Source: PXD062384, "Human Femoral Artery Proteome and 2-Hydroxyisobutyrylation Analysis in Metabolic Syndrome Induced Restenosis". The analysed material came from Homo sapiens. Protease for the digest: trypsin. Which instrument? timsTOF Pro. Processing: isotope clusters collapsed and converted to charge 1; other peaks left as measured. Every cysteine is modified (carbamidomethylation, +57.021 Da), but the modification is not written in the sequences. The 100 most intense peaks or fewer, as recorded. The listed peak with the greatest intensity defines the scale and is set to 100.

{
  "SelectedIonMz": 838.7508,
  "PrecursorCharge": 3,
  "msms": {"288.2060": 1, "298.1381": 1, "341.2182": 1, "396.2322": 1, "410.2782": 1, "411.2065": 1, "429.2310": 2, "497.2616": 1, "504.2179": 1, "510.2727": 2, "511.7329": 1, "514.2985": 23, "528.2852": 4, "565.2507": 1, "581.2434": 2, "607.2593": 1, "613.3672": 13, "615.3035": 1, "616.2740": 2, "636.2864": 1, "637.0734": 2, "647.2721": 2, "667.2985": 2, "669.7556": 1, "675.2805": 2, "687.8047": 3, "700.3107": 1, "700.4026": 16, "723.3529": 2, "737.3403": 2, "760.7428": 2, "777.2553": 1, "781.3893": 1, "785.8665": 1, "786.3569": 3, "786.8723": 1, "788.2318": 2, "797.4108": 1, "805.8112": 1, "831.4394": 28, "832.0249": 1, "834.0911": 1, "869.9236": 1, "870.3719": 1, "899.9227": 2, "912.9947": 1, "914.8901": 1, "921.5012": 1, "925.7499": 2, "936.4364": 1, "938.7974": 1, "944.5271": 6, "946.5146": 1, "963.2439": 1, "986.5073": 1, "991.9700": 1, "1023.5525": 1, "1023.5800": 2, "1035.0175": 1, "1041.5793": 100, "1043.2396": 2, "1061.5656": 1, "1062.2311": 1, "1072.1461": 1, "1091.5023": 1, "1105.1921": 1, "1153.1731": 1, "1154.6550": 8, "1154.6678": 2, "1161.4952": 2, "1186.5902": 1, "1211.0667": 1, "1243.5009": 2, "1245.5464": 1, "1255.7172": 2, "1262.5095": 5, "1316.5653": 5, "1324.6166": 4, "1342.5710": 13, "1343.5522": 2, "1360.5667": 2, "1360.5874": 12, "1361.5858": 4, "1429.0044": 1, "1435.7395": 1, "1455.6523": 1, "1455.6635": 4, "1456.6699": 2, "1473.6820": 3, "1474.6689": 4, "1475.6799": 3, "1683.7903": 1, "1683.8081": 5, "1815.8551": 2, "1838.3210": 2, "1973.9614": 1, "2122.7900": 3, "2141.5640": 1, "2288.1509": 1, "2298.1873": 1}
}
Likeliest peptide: VMCFHPWSDVTLPLMSVPEIR
Match confidence: 99%
Next best: -
Mods: only the fixed ones
Chemical formula: C114H176N28O30S3
Theoretical neutral mass: 2513.2269 Da
Share of listed intensity explained: 66%
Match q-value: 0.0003
Protein match: Galactose-1-phosphate uridylyltransferase (GALT, P07902)
Taxon: Homo sapiens
Precursor neutral mass: 2513.231 Da
Assignments: 1041.5793: y9; 831.4394: y7; 514.2985: y4; 700.4026: y6; 1342.5710: b11-H2O; 613.3672: y5; 1360.5874: b11; 1154.6550: y10; 944.5271: y8; 1683.8081: b14; 528.2852: int(PLMSV); 1361.5858: b11 M+1; 1473.6820: b12; 737.3403: b12++; 1255.7172: y11; 675.2805: b5; 288.2060: y2; 785.8665: b13++; 1023.5525: y9-H2O; 1455.6523: b12-H2O; 991.9700: b17-H2O++